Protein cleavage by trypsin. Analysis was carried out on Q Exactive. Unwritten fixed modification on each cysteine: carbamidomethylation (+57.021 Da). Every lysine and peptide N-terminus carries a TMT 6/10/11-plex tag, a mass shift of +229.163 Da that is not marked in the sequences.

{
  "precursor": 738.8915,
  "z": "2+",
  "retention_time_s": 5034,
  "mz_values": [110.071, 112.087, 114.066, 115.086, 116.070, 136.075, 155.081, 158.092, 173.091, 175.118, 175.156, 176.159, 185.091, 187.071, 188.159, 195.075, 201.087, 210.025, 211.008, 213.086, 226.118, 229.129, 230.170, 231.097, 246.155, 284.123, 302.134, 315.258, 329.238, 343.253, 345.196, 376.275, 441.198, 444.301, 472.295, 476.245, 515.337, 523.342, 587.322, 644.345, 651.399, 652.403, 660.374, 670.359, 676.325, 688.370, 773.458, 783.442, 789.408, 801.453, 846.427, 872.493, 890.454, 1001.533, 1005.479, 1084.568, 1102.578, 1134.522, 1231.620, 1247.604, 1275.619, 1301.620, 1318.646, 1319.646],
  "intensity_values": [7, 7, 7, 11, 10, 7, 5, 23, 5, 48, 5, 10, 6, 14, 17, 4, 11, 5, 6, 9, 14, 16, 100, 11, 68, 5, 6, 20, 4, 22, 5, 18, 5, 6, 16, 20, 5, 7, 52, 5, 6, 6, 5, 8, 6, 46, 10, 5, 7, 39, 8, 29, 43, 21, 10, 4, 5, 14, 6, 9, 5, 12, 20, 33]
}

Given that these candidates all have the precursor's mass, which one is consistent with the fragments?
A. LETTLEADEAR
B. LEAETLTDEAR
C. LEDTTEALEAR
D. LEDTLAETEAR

D
Matched b and y ions per candidate: 8 for A, 8 for B, 12 for C and 17 for D.

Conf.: high
Identified fragments:
ion	m/z
cleaved tag	230.170
y2	246.155
b3	587.322
y1	175.118
b4	688.370
y8	890.454
b5	801.453
b6	872.493
y1-NH3	158.092
b1	343.253
b7	1001.533
y4	476.245
a1	315.258
b2	472.295
y2-NH3	229.129
y10	1134.522
int. AE	201.087
int. ET	231.097
y9	1005.479
a5	773.458
int. ET-H2O	213.086
b4-H2O	670.359
immonium R-NH3	112.087
y7	789.408
b9	1231.620
a2	444.301
y6	676.325
int. AET	302.134
a4	660.374
b8	1102.578
int. AE-CO	173.091
b5-H2O	783.442
int. AET-H2O	284.123
b8-H2O	1084.568